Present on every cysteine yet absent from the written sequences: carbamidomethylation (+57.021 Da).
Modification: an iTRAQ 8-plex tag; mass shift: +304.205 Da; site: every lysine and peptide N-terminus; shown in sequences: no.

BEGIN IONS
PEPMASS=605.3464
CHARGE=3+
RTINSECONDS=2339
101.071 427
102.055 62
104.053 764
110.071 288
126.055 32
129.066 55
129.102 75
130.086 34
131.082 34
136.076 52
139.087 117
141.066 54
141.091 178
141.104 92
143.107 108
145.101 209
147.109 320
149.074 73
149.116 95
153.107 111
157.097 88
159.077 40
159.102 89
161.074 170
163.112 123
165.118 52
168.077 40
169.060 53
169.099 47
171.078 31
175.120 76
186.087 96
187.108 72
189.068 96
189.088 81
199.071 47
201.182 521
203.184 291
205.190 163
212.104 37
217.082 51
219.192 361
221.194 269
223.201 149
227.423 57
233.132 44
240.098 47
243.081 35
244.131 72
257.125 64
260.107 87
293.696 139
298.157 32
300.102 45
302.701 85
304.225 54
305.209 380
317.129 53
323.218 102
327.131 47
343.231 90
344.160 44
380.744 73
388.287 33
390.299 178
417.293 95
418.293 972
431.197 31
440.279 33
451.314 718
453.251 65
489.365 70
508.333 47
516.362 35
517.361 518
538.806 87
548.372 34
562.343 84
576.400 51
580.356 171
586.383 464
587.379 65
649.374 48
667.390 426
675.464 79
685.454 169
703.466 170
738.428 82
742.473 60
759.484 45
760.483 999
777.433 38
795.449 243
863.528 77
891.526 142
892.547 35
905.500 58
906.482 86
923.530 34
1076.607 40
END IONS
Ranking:
1. IVSVGMQGASEK - near certain
Mods: only the fixed ones
Formula: C64[13C]14H136N20[15N]2O24S
Calculated mass: 1813.0229 Da
Intensity explained: 61%
Backbone bonds with an ion: 10 of 11
Neutral mass: 1813.017 Da
Annotation: 451.31 = y1+, 580.36 = y2+, 667.39 = y3+, 738.43 = y4+, 795.45 = y5+, 418.29 = b1+, 517.36 = b2+, 703.47 = b4+, 760.48 = b5+, 891.53 = b6+, 1076.61 = b8+, 562.34 = y2-H2O+, 649.37 = y3-H2O+, 777.43 = y5-H2O+, 905.50 = y6-H2O+, 906.48 = y6-NH3+, 453.25 = y6-H2O++, 586.38 = b3-H2O+, 685.45 = b4-H2O+, 742.47 = b5-H2O+, 390.30 = a1+, 489.37 = a2+, 576.40 = a3+, 675.46 = a4+, 863.53 = a6+, 129.07 = internal GA, 129.10 = internal VG-CO, 131.08 = internal AS-CO, 141.07 = internal AS-H2O, 157.10 = internal VG, 159.08 = internal AS, 161.07 = internal GM-CO, 186.09 = internal QG, 187.11 = internal VS, 189.07 = internal GM, 189.09 = internal SE-CO, 199.07 = internal SE-H2O, 217.08 = internal SE, 257.13 = internal QGA, 260.11 = internal MQ, 317.13 = internal GMQ, 101.07 = immonium Q, 102.06 = immonium E, 104.05 = immonium M, 305.21 = whole tag

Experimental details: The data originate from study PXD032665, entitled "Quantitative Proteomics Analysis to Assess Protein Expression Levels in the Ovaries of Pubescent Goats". The specimen is from Capra hircus. Peptides were produced with trypsin as the protease. Mass spectrometer: Q Exactive HF.